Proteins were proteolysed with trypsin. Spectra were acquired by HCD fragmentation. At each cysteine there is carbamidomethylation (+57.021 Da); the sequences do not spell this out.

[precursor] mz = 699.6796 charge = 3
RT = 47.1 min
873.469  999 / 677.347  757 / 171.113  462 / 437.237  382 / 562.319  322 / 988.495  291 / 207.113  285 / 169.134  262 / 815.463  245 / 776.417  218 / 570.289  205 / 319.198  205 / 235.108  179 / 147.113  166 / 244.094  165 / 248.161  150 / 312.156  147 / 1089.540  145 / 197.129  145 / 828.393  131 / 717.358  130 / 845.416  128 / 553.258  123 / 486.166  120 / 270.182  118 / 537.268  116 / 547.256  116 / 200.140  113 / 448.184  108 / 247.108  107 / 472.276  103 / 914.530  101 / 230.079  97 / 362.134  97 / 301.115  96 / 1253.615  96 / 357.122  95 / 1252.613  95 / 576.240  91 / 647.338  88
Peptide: VAVADNFQYTDPVDGSVATK (99%)
Mods: none
Chemical formula: C92H141N23O33
Theoretical neutral mass: 2096.0062 Da
Precursor error: +5.1 ppm
Matched intensity: 75%
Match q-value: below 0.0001
Measured neutral mass: 2096.017 Da
Order not shown by the fragments: V1-A2, A4-N6, G15-V17
Identified fragments: 147.11 y1, 169.13 int PV-CO, 171.11 b2, 197.13 int PV, 230.08 int DN, 248.16 y2, 270.18 b3, 301.12 int ADN, 312.16 int DPV, 319.20 y3, 437.24 y9++, 448.18 int ADNF, 553.26 b6-NH3, 562.32 y6, 570.29 b6, 677.35 y7, 717.36 b7, 776.42 y8, 828.39 b8-NH3, 845.42 b8, 873.47 y9, 988.50 y10, 1089.54 y11, 1252.61 y12, 1253.62 y12 iso1